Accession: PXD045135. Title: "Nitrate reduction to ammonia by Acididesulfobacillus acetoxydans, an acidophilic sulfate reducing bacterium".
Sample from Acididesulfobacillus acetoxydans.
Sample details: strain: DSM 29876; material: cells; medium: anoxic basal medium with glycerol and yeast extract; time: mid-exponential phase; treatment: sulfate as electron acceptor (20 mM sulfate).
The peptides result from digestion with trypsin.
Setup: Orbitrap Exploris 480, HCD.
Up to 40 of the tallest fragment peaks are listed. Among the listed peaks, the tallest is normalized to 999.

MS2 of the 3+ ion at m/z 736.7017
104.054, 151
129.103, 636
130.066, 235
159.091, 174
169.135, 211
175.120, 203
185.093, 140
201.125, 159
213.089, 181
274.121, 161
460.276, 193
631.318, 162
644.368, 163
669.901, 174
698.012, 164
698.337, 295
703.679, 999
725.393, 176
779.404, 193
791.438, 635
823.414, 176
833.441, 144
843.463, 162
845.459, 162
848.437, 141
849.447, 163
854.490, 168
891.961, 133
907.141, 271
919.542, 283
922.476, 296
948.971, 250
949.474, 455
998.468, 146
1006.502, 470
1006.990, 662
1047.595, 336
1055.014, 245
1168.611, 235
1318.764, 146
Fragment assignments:
175.120	y1+
644.368	y5+
791.438	y6+
919.542	y7+
460.276	y7++
1047.595	y8+
1318.764	y11+
725.393	y12++
848.437	y14++
891.961	y15++
948.971	y16++
1006.502	y17++
1055.014	y18++
703.679	y18+++
169.135	a2+
104.054	imm(M)
949.474	y16++ isotope
Assignment: VPDNSDMMTAVQKFENLLR
Assignment confidence: 99%
Modified residues: none
Monoisotopic mass: 2207.0715 Da
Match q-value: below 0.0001
Protein match: Periplasmic binding protein domain (DEACI_1349, A0A8S0WXK9)
Location: 201-219
Organism: Acididesulfobacillus acetoxydans
Order not shown by the fragments: D6-M7, T9-V11, E15-L18